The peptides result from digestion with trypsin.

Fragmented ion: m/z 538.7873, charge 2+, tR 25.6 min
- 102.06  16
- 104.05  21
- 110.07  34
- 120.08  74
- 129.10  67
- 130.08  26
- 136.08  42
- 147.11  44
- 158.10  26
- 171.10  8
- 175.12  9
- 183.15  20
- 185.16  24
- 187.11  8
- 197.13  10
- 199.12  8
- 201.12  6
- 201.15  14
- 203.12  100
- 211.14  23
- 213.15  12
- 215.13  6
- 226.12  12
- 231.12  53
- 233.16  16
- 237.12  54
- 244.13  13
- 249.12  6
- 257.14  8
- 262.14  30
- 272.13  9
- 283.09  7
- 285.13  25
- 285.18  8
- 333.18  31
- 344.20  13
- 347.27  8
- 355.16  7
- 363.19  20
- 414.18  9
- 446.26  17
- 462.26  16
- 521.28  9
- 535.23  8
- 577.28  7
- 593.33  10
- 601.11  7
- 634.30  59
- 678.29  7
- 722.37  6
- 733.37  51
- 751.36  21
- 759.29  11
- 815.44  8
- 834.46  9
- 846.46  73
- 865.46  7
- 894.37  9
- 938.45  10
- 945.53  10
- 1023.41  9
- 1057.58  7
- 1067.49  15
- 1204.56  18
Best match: MVLVGDVTDK - confident, 99%
Chemical formula: C46H81N11O16S
Mass error: +1.6 ppm
Share of listed intensity explained: 39%
Precursor neutral mass: 1075.560 Da
Matched peaks: 104.05: immonium M; 147.11: y1; 203.12: a2; 231.12: b2; 244.13: y2-H2O; 262.14: y2; 344.20: b3; 363.19: y3; 462.26: y4; 577.28: y5; 634.30: y6; 733.37: y7; 815.44: b8; 846.46: y8; 945.53: y9
Further peaks fit a co-eluting peptide: TYFHETDEFIADK/3 at m/z 539.25, with 333.18: y3; 446.26: y4; 593.33: y5; 678.29: b5; 722.37: y6; 894.37: b7; 938.45: y8; 1023.41: b8; 1067.49: y9; 1204.56: y10